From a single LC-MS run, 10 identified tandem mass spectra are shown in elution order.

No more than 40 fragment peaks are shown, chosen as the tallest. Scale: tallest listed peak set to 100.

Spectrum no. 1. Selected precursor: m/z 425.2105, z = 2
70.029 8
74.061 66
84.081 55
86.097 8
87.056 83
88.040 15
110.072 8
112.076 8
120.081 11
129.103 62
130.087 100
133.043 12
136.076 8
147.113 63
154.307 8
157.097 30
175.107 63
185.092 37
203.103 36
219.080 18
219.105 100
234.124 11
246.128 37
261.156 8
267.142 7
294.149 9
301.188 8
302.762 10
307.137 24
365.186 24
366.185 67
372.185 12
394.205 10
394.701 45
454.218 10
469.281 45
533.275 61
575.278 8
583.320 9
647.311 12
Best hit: TTNPAAM[Oxidation]K
P(correct): 99%
Matched peaks: 147.11 y1 +K, 294.15 y2 +M[Oxidation], 365.19 y3 +A, 533.28 y5 +PA, 267.14 y5^2, 203.10 b2 +TT, 129.10 y1-18, 130.09 y1-17, 301.19 y3-64, 469.28 y5-64, 583.32 y6-64, 185.09 b2-18, 74.06 a1, 175.11 a2, 84.08 immonium K-17, 87.06 immonium N

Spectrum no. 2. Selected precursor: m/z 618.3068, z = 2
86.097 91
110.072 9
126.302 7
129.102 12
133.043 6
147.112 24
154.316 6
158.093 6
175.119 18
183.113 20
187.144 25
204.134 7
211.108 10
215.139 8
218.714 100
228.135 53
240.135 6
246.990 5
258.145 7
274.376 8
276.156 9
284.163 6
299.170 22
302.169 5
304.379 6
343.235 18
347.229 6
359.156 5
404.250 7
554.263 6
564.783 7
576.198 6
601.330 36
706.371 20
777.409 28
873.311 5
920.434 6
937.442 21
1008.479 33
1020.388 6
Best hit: INAC[Carbamidomethyl]ANSTGTVK
P(correct): 99%
Matched peaks: 147.11 y1 +K, 347.23 y3 +TV, 404.25 y4 +G, 706.37 y7 +NST, 777.41 y8 +A, 937.44 y9 +C[Carbamidomethyl], 1008.48 y10 +A, 228.14 b2 +IN, 299.17 b3 +A, 129.10 y1-18, 211.11 b2-17, 240.14 internal-GTV-18, 258.15 internal-GTV, 86.10 immonium L/I, 133.04 immonium C(cam)

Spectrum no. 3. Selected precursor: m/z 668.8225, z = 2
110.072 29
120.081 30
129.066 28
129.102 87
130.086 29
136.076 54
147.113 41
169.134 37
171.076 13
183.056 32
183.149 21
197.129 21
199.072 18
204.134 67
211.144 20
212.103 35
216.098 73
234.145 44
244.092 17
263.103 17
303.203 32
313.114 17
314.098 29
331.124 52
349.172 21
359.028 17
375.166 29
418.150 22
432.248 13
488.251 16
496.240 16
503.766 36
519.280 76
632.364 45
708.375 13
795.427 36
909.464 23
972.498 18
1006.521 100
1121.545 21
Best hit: TNDPNYISEVGK
P(correct): 99%
Matched peaks: 147.11 y1 +K, 204.13 y2 +G, 303.20 y3 +V, 432.25 y4 +E, 519.28 y5 +S, 632.36 y6 +I, 795.43 y7 +Y, 909.46 y8 +N, 1006.52 y9 +P, 503.77 y9^2, 1121.55 y10 +D, 216.10 b2 +TN, 331.12 b3 +D, 129.10 y1-18, 130.09 y1-17, 199.07 b2-17, 313.11 b3-18, 314.10 b3-17, 212.10 internal-PN, 375.17 internal-PNY, 488.25 internal-PNYI, 136.08 immonium Y

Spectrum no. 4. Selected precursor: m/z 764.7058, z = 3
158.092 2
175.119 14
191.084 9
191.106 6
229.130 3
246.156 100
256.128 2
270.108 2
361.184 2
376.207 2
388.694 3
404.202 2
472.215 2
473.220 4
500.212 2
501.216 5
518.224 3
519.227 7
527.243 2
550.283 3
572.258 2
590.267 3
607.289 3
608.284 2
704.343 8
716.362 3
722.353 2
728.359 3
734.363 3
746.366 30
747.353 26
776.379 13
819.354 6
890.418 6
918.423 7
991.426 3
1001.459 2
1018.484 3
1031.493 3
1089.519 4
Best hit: TAPGDSGLYEVIAQNPEGSTASK
P(correct): 90%
Matched peaks: 550.28 y6, 776.38 y8 +PE, 388.69 y8^2, 890.42 y9 +N, 1018.48 y10 +Q, 1089.52 y11 +A, 991.43 b10, 1001.46 y10-17

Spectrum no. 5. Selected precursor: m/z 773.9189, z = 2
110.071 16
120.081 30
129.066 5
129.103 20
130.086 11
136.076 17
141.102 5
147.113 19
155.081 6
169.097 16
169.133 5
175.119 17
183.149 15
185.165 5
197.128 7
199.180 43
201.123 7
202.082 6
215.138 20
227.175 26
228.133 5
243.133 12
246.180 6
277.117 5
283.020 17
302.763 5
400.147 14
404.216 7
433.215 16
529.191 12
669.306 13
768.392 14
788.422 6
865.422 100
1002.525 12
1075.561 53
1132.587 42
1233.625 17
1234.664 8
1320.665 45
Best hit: ILSTGPIPVAEYMR
P(correct): 99%
Matched peaks: 175.12 y1 +R, 669.31 y5, 865.42 y7 +PV, 433.22 y7^2, 1075.56 y9 +PI, 1132.59 y10 +G, 1233.63 y11 +T, 1320.67 y12 +S, 227.18 b2 +IL, 199.18 a2, 155.08 internal-GP, 169.13 internal-PV-28, 197.13 internal-PV, 201.12 internal-LS, 136.08 immonium Y

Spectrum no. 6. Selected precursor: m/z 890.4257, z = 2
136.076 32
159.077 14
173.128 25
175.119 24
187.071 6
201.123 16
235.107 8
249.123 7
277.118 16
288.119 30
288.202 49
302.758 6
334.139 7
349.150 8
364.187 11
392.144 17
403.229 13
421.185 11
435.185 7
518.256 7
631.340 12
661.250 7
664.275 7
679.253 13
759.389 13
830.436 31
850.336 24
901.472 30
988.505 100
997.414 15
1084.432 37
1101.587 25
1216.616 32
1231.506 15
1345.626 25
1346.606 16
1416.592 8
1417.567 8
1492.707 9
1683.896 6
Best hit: TGEFEDISAAQLDDLR
P(correct): 99%
Matched peaks: 175.12 y1 +R, 288.20 y2 +L, 403.23 y3 +D, 518.26 y4 +D, 631.34 y5 +L, 830.44 y7 +AQ, 901.47 y8 +A, 988.51 y9 +S, 1101.59 y10 +I, 1216.62 y11 +D, 159.08 b2 +TG, 288.12 b3 +E, 435.19 b4 +F, 679.25 b6 +ED, 661.25 b6-18, 187.07 internal-GE, 249.12 internal-EF-28, 277.12 internal-EF, 334.14 internal-GEF, 392.14 internal-FED
Probable co-eluting peptide: SIYANFSFGEQDMDR (2+), giving 201.12 b2, 364.19 b3, 421.19 y3, 664.28 y5, 850.34 y7, 1084.43 y9, 1231.51 y10, 1416.59 y12

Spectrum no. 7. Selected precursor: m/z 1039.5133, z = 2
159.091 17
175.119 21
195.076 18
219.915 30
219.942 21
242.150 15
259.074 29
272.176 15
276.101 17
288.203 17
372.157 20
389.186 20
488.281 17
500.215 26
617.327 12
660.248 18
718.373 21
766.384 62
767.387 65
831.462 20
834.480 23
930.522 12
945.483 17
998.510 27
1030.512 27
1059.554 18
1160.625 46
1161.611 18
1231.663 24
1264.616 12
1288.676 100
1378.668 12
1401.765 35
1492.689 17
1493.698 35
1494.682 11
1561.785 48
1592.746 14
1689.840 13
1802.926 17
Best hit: QM[Oxidation]LQC[Carbamidomethyl]LGATEVLTEAEIR
P(correct): 99%
Matched peaks: 175.12 y1 +R, 288.20 y2 +I, 488.28 y4 +AE, 617.33 y5 +E, 718.37 y6 +T, 831.46 y7 +L, 930.52 y8 +V, 1059.55 y9 +E, 1160.63 y10 +T, 1231.66 y11 +A, 1288.68 y12 +G, 1401.77 y13 +L, 1561.79 y14 +C[Carbamidomethyl], 1689.84 y15 +Q, 1802.93 y16 +L, 276.10 b2 +QM[Oxidation], 389.19 b3 +L, 259.07 b2-17, 372.16 b3-17, 500.22 b4-17, 660.25 b5-17, 1030.51 parent-18^2, 242.15 internal-LQ

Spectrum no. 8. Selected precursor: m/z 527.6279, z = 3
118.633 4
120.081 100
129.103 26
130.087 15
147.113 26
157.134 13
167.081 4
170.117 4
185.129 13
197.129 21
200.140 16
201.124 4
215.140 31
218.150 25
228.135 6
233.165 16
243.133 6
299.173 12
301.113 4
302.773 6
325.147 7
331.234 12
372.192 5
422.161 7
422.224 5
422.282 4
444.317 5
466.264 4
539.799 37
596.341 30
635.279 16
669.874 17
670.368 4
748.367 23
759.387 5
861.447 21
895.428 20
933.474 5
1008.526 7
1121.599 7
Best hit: ELFLFRESDILAK
P(correct): 99%
Matched peaks: 147.11 y1 +K, 218.15 y2 +A, 331.23 y3 +L, 444.32 y4 +I, 466.26 y8^2, 539.80 y9^2 +F, 596.34 y10^2 +L, 669.87 y11^2 +F, 243.13 b2 +EL, 129.10 y1-18, 130.09 y1-17, 200.14 y2-18, 201.12 y2-17, 372.19 b3-18, 215.14 a2, 157.13 internal-LA-28, 185.13 internal-LA, 120.08 immonium F

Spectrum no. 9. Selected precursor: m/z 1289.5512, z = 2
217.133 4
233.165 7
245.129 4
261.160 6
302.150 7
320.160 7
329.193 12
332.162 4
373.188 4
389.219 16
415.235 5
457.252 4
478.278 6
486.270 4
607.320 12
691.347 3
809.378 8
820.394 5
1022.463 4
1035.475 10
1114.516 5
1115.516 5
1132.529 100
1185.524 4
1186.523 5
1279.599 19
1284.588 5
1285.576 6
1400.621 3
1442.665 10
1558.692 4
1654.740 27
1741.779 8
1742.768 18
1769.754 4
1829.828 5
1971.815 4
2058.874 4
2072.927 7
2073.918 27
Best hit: FLQMSSDDPDYFPPESDEFGVR
P(correct): 90%
Matched peaks: 478.28 y4, 607.32 y5 +E, 809.38 y7 +SD, 1035.48 y9 +PE, 1132.53 y10 +P, 1279.60 y11 +F, 1442.67 y12 +Y, 1654.74 y14 +PD, 2058.87 y18, 261.16 b2 +FL, 389.22 b3 +Q, 1769.75 b15, 1114.52 y10-18, 233.17 a2, 217.13 internal-FP-28, 245.13 internal-FP, 373.19 internal-LQM, 1115.52 y10-18 M+1

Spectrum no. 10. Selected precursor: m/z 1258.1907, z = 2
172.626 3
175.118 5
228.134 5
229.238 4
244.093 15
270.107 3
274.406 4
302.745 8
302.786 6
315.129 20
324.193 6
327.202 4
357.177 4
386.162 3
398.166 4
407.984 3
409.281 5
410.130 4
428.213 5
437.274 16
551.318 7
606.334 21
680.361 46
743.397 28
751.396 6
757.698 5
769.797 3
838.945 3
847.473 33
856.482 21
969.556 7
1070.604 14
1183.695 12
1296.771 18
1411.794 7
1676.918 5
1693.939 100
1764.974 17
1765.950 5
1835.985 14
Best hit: [Gln->pyro-Glu]-QIVINEAAPGQDLLTLLHGVQFR
P(correct): 99%
Matched peaks: 175.12 y1 +R, 606.33 y5, 743.40 y6 +H, 856.48 y7 +L, 969.56 y8 +L, 1070.60 y9 +T, 1183.70 y10 +L, 1296.77 y11 +L, 1411.79 y12 +D, 1693.94 y15 +PGQ, 847.47 y15^2, 1764.97 y16 +A, 1835.99 y17 +A, 324.19 b3 +[Gln->pyro-Glu]-QIV, 437.27 b4 +I, 551.32 b5 +N, 680.36 b6 +E, 751.40 b7 +A, 1676.92 y15-17, 409.28 a4, 228.13 internal-IN, 244.09 internal-NE, 315.13 internal-NEA, 327.20 internal-VIN, 357.18 internal-INE, 398.17 internal-PGQD, 428.21 internal-INEA

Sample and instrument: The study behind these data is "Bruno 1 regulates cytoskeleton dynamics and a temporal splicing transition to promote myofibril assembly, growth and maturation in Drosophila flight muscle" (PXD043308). Sample: Drosophila melanogaster. The sample: material: flight muscle. Peptides were generated by digestion with trypsin. How were the spectra acquired? On Q Exactive HF, using HCD.